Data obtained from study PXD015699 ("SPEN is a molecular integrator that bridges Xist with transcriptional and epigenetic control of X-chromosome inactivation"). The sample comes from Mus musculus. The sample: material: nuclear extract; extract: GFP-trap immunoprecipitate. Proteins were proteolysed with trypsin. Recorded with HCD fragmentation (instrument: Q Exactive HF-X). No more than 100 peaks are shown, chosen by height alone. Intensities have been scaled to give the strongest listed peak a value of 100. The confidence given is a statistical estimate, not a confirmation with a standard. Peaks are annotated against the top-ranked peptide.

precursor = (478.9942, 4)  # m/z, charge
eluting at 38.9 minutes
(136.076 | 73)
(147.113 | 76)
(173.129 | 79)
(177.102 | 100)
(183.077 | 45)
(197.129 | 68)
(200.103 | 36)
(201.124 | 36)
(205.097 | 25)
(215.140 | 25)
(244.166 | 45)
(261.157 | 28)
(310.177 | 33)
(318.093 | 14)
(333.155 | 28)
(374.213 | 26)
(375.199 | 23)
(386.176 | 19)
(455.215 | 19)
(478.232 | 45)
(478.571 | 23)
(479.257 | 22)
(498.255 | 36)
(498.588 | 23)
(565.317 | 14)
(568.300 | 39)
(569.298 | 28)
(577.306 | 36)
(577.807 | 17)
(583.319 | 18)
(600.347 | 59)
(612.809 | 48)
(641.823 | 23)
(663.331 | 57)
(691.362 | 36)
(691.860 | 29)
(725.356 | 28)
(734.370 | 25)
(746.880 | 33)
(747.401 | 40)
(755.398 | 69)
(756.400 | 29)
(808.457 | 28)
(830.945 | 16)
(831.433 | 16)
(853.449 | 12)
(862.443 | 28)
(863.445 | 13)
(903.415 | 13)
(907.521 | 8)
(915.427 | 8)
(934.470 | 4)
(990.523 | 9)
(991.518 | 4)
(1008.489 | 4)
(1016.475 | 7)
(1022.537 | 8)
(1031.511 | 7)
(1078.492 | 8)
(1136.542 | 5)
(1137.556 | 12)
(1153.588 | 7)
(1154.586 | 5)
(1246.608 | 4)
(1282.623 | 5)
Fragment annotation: y1 at 147.113; y2 at 261.157; y3 at 375.199; y5 at 600.347; y6(2+) at 374.213; y7 at 862.443; y8 at 990.523; y9 at 1153.588; y9(2+) at 577.306; y10 at 1282.623; y10(2+) at 641.823; y11(2+) at 691.362; y12(2+) at 755.398; b2 at 200.103; y5-NH3 at 583.319; y9-H2O(2+) at 568.300; y12-NH3(2+) at 746.880; b2-NH3 at 183.077; b4-H2O at 386.176; int GF-CO at 177.102; int GF at 205.097; int QGF at 333.155; Imm-Y at 136.076; y9(2+)+i at 577.807; y11(2+)+i at 691.860; y7+i at 863.445; y8+i at 991.518; y9+i at 1154.586
ID: AQGFQVEYKDFPKNNK
Confidence: 99%
Calculated monoisotopic mass: 1911.9479 Da; Precursor error: -0.1 ppm; Protein's organism: Mus musculus; Residues whose order the peaks leave open: A1-Q2, G3-F4, P12-K13